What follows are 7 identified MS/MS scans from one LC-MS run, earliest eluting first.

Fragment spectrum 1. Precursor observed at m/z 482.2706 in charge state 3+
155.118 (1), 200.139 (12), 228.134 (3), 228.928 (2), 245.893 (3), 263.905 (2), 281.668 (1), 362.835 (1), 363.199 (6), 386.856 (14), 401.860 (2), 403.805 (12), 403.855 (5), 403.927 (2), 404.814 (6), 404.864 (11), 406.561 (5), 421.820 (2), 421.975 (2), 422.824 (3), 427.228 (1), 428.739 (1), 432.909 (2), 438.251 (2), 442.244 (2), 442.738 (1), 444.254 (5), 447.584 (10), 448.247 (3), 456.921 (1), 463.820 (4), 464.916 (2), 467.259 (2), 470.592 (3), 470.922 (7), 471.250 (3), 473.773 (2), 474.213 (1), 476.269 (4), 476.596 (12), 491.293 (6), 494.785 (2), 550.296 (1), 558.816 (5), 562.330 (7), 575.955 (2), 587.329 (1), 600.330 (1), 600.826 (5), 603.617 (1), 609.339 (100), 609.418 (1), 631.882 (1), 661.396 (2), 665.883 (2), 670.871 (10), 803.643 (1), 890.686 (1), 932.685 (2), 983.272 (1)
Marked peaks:
- 200.14: a2
- 228.13: b2
- 281.67: y5(2+)
- 363.20: y3
- 406.56: y11(3+)
- 442.24: b8(2+)
- 444.25: y12(3+)
- 476.27: parent-H2O(3+)
- 476.60: parent-NH3(3+)
- 491.29: y4
- 494.79: y9(2+)
- 550.30: y10-NH3(2+)
- 558.82: y10(2+)
- 562.33: y5
- 600.33: y11-H2O(2+)
- 600.83: y11-NH3(2+)
- 609.34: y11(2+)
- 661.40: y6
- 665.88: y12(2+)
Putative peptide: NITQRGNVAKTSR (very high, 98%)
Mass error: -0.5 ppm; Share of listed intensity explained: 58%; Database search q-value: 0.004

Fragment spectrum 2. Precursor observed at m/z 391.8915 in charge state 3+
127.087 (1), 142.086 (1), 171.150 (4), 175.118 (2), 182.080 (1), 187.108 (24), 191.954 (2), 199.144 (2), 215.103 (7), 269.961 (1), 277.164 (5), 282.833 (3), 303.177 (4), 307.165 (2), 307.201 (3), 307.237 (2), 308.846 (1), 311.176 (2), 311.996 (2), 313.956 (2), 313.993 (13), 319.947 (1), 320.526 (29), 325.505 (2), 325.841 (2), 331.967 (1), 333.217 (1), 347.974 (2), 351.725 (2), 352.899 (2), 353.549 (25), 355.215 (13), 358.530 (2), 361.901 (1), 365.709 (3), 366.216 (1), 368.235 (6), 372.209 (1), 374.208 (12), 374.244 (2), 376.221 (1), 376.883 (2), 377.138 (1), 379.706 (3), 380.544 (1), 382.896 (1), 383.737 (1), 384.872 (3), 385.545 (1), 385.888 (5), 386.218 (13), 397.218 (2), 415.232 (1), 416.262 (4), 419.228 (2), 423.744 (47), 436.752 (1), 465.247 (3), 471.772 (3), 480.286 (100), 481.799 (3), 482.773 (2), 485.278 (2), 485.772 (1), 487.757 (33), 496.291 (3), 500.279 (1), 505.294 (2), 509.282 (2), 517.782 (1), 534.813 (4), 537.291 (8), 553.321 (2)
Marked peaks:
- 175.12: y1
- 187.11: a2
- 215.10: b2
- 277.16: y4(2+)
- 282.83: y6(3+)
- 303.18: y2
- 311.18: b5(2+)
- 320.53: y7(3+)
- 353.55: y8(3+)
- 355.22: y5(2+)
- 379.71: b6(2+)
- 385.89: parent-H2O(3+)
- 386.22: parent-NH3(3+)
- 415.23: y6-NH3(2+)
- 416.26: y3
- 423.74: y6(2+)
- 465.25: b4
- 471.77: y7-NH3(2+)
- 480.29: y7(2+)
- 500.28: b8(2+)
- 553.32: y4
Putative peptide: DVLHRHLQR (very high, 99%)
Mass error: -0.0 ppm; Share of listed intensity explained: 66%; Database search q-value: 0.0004

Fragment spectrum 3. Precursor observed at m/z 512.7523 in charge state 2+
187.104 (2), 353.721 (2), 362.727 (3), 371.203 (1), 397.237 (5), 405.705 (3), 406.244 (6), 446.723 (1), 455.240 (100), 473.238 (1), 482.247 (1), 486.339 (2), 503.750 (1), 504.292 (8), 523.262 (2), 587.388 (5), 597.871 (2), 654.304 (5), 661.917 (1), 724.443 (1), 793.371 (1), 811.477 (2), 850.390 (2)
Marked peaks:
- 371.20: b3
- 405.71: y7(2+)
- 446.72: y8-NH3(2+)
- 455.24: y8(2+)
- 503.75: parent-H2O(2+)
- 523.26: y5
- 654.30: y6
- 793.37: y7-NH3
- 850.39: b8
Putative peptide: DVRMGGSFR (very high, 99%)
Mass error: -1.9 ppm; Share of listed intensity explained: 74%; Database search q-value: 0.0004

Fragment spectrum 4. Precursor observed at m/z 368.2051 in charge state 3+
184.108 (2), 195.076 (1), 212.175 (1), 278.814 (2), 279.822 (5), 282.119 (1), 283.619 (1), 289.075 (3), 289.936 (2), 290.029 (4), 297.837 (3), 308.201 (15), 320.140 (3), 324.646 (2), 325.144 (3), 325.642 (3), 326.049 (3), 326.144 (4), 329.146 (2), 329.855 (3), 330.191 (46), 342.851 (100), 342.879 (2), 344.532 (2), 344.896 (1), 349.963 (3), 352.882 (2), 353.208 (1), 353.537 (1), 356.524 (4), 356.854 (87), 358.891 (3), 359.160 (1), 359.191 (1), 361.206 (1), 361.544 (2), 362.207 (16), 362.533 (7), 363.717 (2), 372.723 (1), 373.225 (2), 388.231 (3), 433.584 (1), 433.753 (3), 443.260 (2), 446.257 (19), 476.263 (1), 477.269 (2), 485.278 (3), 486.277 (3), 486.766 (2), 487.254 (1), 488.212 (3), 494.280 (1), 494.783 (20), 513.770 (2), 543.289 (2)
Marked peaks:
- 184.11: a2
- 195.08: b2-NH3
- 308.20: y5(2+)
- 330.19: y8(3+)
- 362.53: parent-NH3(3+)
- 363.72: y6-H2O(2+)
- 372.72: y6(2+)
- 388.23: y3
- 446.26: y7(2+)
- 488.21: b4
- 494.78: y8(2+)
Putative peptide: NPFEVKVNR (very high, 99%)
Mass error: +0.3 ppm; Share of listed intensity explained: 29%; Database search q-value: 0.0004

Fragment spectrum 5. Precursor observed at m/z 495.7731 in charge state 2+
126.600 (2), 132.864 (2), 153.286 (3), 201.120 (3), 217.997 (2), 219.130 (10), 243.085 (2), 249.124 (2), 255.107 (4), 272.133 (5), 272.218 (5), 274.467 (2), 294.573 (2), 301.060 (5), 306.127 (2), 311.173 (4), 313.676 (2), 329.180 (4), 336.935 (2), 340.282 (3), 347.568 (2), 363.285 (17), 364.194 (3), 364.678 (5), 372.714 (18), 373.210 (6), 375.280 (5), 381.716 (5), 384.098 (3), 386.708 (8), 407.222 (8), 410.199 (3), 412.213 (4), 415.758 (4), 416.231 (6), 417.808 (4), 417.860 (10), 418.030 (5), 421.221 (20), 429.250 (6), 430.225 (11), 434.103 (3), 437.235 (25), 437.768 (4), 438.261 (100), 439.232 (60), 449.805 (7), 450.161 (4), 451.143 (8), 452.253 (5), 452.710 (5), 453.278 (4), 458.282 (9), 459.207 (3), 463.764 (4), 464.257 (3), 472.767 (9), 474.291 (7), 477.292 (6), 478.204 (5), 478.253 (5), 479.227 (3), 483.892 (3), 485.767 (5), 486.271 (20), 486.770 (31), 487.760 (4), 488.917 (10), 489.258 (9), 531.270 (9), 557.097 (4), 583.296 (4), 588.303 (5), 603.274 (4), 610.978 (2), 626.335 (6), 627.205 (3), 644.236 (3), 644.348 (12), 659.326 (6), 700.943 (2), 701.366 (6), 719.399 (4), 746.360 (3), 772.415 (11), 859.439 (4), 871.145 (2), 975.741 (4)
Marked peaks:
- 201.12: y2-H2O
- 219.13: y2
- 255.11: b2-NH3
- 272.13: b2
- 313.68: b5-H2O(2+)
- 329.18: y4-H2O
- 386.71: b7(2+)
- 421.22: b8-H2O(2+)
- 429.25: y8-H2O(2+)
- 430.23: b8(2+)
- 438.26: y8(2+)
- 486.77: parent-H2O(2+)
- 531.27: b4
- 626.34: b5-H2O
- 644.35: b5
- 701.37: b6
- 719.40: y7
- 772.42: b7
- 859.44: b8
Putative peptide: DRMKIGASL (very high, 99%)
Mass error: -1.2 ppm; Share of listed intensity explained: 38%; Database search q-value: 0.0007

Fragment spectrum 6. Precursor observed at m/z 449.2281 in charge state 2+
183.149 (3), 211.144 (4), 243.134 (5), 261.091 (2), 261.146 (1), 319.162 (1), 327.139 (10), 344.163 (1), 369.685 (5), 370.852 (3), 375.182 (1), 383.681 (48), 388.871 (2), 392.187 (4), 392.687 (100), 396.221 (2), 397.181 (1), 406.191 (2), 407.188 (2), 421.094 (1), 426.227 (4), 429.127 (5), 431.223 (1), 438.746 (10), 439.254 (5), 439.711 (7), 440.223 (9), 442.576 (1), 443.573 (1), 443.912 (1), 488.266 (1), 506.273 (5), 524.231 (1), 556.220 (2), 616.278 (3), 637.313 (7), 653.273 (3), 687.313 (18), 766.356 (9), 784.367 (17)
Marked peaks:
- 183.15: a2
- 211.14: b2
- 243.13: y2-H2O
- 261.09: int. ME
- 261.15: y2
- 319.16: b6(2+)
- 344.16: y6(2+)
- 383.68: b7(2+)
- 392.19: y3
- 392.69: y7(2+)
- 440.22: parent-H2O(2+)
- 488.27: b5-H2O
- 506.27: b5
- 524.23: int. PASHM
- 616.28: y5
- 637.31: b6
- 653.27: int. PASHME
- 687.31: y6
- 766.36: b7
- 784.37: y7
Putative peptide: LPASHMEL (very high, 99%)
Mass error: -1.0 ppm; Share of listed intensity explained: 78%; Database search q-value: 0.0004

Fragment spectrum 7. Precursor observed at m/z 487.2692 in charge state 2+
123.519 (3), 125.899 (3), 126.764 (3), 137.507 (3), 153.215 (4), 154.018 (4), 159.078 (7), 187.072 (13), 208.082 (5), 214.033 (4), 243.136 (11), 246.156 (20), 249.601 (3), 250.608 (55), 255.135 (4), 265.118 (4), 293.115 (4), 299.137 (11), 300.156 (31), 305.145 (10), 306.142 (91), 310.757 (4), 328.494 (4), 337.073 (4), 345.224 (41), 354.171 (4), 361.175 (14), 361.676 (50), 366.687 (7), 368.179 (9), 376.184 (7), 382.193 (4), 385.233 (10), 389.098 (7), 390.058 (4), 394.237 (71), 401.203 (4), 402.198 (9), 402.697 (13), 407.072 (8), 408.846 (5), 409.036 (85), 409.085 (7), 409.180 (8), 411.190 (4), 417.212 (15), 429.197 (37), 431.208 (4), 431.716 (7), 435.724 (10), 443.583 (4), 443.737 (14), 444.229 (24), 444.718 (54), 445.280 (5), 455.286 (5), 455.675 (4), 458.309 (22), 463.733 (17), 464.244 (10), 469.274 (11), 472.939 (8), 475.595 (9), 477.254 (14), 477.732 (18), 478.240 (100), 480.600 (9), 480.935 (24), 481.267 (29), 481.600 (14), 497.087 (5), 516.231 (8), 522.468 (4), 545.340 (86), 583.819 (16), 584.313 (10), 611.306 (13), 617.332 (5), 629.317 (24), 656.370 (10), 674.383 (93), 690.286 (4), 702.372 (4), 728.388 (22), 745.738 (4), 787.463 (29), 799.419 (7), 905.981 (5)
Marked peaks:
- 159.08: a2
- 187.07: b2
- 246.16: y2
- 300.16: b3
- 345.22: y3
- 385.23: y7-H2O(2+)
- 394.24: y7(2+)
- 401.20: a4
- 411.19: b4-H2O
- 429.20: b4
- 458.31: y4
- 516.23: b5
- 545.34: y5
- 611.31: b6-H2O
- 629.32: b6
- 656.37: y6-H2O
- 674.38: y6
- 728.39: b7
- 787.46: y7
- 799.42: b8
Putative peptide: DALESLVAR (very high, 99%)
Mass error: -0.2 ppm; Share of listed intensity explained: 37%; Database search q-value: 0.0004

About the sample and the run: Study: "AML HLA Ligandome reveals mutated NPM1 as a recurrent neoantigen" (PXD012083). Sample origin: Homo sapiens. Conditions of this sample: material: peripheral blood mononuclear cells; clinical group: acute myeloid leukemia; extract: HLA-bound peptides (immunoprecipitation). The peptides were not produced by a protease digestion step. Fragmentation by CID.